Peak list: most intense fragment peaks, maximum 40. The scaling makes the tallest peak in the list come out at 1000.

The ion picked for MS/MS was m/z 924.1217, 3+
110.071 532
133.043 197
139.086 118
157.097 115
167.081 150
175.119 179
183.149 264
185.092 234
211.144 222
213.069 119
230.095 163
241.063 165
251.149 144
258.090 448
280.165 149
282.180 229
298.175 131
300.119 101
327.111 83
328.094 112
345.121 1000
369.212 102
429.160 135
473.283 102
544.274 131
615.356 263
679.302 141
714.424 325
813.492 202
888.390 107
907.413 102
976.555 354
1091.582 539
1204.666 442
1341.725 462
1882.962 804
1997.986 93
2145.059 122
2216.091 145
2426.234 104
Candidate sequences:
- C(cam)PSPLAFDPSDELHLDYVVAAANLR, 99%
Modified residues: carbamidomethylation on C1
Formula: C123H188N32O39S
Mass error: +0.0 ppm
Explained intensity: 94%
Backbone bonds with an ion: 15 of 24
Protein's organism: Spodoptera frugiperda
Explained peaks:
110.071	imm H
133.043	a1
157.097	int(PS-28)
167.081	int(PS-18)
175.119	y1
183.149	int(PL-28)
185.092	int(PS)
211.144	int(PL)
230.095	a2
251.149	int(LH)
258.090	b2
280.165	int(SPL-18)
282.180	int(PLA)
298.175	int(SPL)
300.119	int(DPS)
327.111	b3-18
345.121	b3
369.212	int(SPLA)
429.160	int(PSDE)
473.283	y4
544.274	int(PLAFD)
615.356	y6
679.302	int(PSDELH)
714.424	y7
813.492	y8
888.390	b8
976.555	y9
1091.582	y10
1204.666	y11
1341.725	y12
1882.962	y17
1997.986	y18
2145.059	y19
2216.091	y20
2426.234	y22

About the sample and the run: The study's record names Spodoptera frugiperda and Trichoplusia ni. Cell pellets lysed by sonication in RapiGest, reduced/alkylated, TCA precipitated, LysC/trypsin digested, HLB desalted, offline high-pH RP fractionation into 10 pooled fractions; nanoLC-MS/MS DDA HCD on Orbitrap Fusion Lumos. The sample: strain: Sf21; material: cells; extract: tryptic peptides, high pH reversed-phase prefractionated; method: MaxQuant Andromeda peak list, HCD FTMS. Cleavage enzyme: trypsin. Multiply charged fragments may be listed at their singly charged m/z, since the data were charge-deconvoluted.